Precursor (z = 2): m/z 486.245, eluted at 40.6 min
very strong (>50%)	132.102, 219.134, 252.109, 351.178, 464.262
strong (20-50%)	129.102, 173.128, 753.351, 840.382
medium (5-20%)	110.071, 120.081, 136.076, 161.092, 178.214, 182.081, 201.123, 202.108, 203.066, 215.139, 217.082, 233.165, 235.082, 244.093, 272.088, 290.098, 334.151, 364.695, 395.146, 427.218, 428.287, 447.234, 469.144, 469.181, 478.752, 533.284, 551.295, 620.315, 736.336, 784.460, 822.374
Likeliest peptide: NHVISSDSI
Est. probability: 99%
Chemical formula: C40H66N12O16
Theoretical neutral mass: 970.4720 Da
Share of listed intensity explained: 67%
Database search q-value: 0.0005
Protein match: Centrosome-associated protein ALMS1 (ALMS1, Q8TCU4)
Position in protein: 3852-3860
Precursor neutral mass: 970.475 Da
Residues whose order the peaks leave open: N1-H2, S6-D7
Peak labels: 132.10 (y1); 219.13 (y2); 252.11 (b2); 351.18 (b3); 464.26 (b4); 551.30 (b5); 753.35 (b7); 840.38 (b8); 201.12 (y2-H2O); 235.08 (b2-NH3); 334.15 (b3-NH3); 447.23 (b4-NH3); 533.28 (b5-H2O); 620.32 (b6-H2O); 822.37 (b8-H2O); 203.07 (internal-SD); 272.09 (internal-SSD-H2O); 290.10 (internal-SSD); 110.07 (imm. H)

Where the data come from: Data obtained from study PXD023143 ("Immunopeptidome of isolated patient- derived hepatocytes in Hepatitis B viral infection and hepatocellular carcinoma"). The biological material was derived from Homo sapiens. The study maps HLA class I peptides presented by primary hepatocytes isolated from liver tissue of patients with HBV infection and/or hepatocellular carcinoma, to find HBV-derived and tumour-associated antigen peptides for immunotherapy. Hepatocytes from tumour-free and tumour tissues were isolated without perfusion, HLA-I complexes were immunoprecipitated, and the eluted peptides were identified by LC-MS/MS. The sample: extract: HLA-I bound peptides (immunoprecipitation). The samples were not digested with a protease. Peptides were fragmented with HCD and the spectra were recorded on Orbitrap Fusion Lumos.